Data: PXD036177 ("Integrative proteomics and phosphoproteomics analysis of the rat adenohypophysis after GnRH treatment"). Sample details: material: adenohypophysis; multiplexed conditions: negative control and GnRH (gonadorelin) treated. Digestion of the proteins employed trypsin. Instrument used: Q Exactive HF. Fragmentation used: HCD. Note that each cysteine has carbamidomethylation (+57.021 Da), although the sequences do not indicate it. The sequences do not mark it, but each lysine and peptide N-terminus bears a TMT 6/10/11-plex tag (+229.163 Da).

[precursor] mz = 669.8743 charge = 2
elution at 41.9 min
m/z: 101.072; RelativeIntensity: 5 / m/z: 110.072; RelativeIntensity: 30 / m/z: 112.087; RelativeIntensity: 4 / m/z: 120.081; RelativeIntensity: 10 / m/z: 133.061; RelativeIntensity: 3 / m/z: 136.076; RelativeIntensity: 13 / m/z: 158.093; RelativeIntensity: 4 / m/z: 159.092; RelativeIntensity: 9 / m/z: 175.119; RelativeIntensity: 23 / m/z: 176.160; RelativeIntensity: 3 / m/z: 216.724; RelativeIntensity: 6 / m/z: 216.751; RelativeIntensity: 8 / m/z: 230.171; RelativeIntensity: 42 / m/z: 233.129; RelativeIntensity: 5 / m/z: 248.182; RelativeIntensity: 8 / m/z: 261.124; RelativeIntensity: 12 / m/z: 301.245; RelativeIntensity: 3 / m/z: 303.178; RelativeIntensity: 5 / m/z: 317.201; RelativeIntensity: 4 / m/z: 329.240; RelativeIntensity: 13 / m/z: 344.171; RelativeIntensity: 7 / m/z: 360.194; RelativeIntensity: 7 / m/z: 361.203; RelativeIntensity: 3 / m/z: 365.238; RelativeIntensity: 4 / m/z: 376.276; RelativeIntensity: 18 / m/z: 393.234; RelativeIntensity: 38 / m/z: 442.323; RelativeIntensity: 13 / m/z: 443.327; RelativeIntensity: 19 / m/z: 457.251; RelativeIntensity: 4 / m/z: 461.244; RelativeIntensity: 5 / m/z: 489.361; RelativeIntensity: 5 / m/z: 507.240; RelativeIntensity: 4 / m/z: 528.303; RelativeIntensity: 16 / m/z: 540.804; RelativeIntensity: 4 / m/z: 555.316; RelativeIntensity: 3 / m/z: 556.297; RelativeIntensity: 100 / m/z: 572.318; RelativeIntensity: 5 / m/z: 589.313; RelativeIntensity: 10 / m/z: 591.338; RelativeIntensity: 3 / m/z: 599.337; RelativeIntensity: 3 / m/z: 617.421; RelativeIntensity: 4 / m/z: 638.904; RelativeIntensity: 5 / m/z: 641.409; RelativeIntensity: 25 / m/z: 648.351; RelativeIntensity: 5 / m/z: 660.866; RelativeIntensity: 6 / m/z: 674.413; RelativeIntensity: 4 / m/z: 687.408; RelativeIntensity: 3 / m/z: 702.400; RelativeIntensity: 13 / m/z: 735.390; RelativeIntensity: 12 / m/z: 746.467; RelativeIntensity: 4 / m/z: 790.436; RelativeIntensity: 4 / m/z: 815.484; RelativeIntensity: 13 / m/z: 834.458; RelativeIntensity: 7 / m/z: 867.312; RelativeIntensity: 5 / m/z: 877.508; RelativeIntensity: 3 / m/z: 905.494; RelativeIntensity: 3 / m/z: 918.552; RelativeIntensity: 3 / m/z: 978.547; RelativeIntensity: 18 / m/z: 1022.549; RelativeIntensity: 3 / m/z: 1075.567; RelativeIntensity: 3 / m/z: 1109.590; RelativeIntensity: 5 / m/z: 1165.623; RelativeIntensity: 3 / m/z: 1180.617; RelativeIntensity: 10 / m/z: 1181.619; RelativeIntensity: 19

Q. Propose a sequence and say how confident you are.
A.
#1 SGTNILYWR	99%

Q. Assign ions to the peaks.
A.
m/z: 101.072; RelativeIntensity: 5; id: unknown / m/z: 110.072; RelativeIntensity: 30; id: unknown / m/z: 112.087; RelativeIntensity: 4; id: imm R-NH3 / m/z: 120.081; RelativeIntensity: 10; id: unknown / m/z: 133.061; RelativeIntensity: 3; id: unknown / m/z: 136.076; RelativeIntensity: 13; id: imm Y / m/z: 158.093; RelativeIntensity: 4; id: y1-NH3+ / m/z: 159.092; RelativeIntensity: 9; id: imm W / m/z: 175.119; RelativeIntensity: 23; id: y1+ / m/z: 176.160; RelativeIntensity: 3; id: unknown / m/z: 216.724; RelativeIntensity: 6; id: unknown / m/z: 216.751; RelativeIntensity: 8; id: unknown / m/z: 230.171; RelativeIntensity: 42; id: whole tag / m/z: 233.129; RelativeIntensity: 5; id: unknown / m/z: 248.182; RelativeIntensity: 8; id: unknown / m/z: 261.124; RelativeIntensity: 12; id: unknown / m/z: 301.245; RelativeIntensity: 3; id: unknown / m/z: 303.178; RelativeIntensity: 5; id: unknown / m/z: 317.201; RelativeIntensity: 4; id: b1+ / m/z: 329.240; RelativeIntensity: 13; id: unknown / m/z: 344.171; RelativeIntensity: 7; id: y2-NH3+ / m/z: 360.194; RelativeIntensity: 7; id: unknown / m/z: 361.203; RelativeIntensity: 3; id: y2+ / m/z: 365.238; RelativeIntensity: 4; id: unknown / m/z: 376.276; RelativeIntensity: 18; id: unknown / m/z: 393.234; RelativeIntensity: 38; id: unknown / m/z: 442.323; RelativeIntensity: 13; id: unknown / m/z: 443.327; RelativeIntensity: 19; id: unknown / m/z: 457.251; RelativeIntensity: 4; id: unknown / m/z: 461.244; RelativeIntensity: 5; id: unknown / m/z: 489.361; RelativeIntensity: 5; id: unknown / m/z: 507.240; RelativeIntensity: 4; id: y3-NH3+ / m/z: 528.303; RelativeIntensity: 16; id: unknown / m/z: 540.804; RelativeIntensity: 4; id: unknown / m/z: 555.316; RelativeIntensity: 3; id: unknown / m/z: 556.297; RelativeIntensity: 100; id: unknown / m/z: 572.318; RelativeIntensity: 5; id: unknown / m/z: 589.313; RelativeIntensity: 10; id: b4+ / m/z: 591.338; RelativeIntensity: 3; id: unknown / m/z: 599.337; RelativeIntensity: 3; id: unknown / m/z: 617.421; RelativeIntensity: 4; id: unknown / m/z: 638.904; RelativeIntensity: 5; id: unknown / m/z: 641.409; RelativeIntensity: 25; id: unknown / m/z: 648.351; RelativeIntensity: 5; id: unknown / m/z: 660.866; RelativeIntensity: 6; id: precursor-H2O++ / m/z: 674.413; RelativeIntensity: 4; id: unknown / m/z: 687.408; RelativeIntensity: 3; id: unknown / m/z: 702.400; RelativeIntensity: 13; id: b5+ / m/z: 735.390; RelativeIntensity: 12; id: unknown / m/z: 746.467; RelativeIntensity: 4; id: unknown / m/z: 790.436; RelativeIntensity: 4; id: unknown / m/z: 815.484; RelativeIntensity: 13; id: b6+ / m/z: 834.458; RelativeIntensity: 7; id: unknown / m/z: 867.312; RelativeIntensity: 5; id: unknown / m/z: 877.508; RelativeIntensity: 3; id: unknown / m/z: 905.494; RelativeIntensity: 3; id: unknown / m/z: 918.552; RelativeIntensity: 3; id: unknown / m/z: 978.547; RelativeIntensity: 18; id: b7+ / m/z: 1022.549; RelativeIntensity: 3; id: y8+ / m/z: 1075.567; RelativeIntensity: 3; id: unknown / m/z: 1109.590; RelativeIntensity: 5; id: unknown / m/z: 1165.623; RelativeIntensity: 3; id: unknown / m/z: 1180.617; RelativeIntensity: 10; id: unknown / m/z: 1181.619; RelativeIntensity: 19; id: unknown

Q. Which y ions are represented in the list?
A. y1, y2 and y8.

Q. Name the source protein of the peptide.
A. Similar to RIKEN cDNA 9330182L06 (Predicted), isoform CRA_a (Elapor2, A6K224), residues 251 to 259; the same sequence is also encoded elsewhere (other genes: 1).

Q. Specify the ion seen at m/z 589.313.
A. m/z 589.313 corresponds to b4+, i.e. the first 4 residues (SGTN), charge 1+.

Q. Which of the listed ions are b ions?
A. b1, b4, b5, b6 and b7.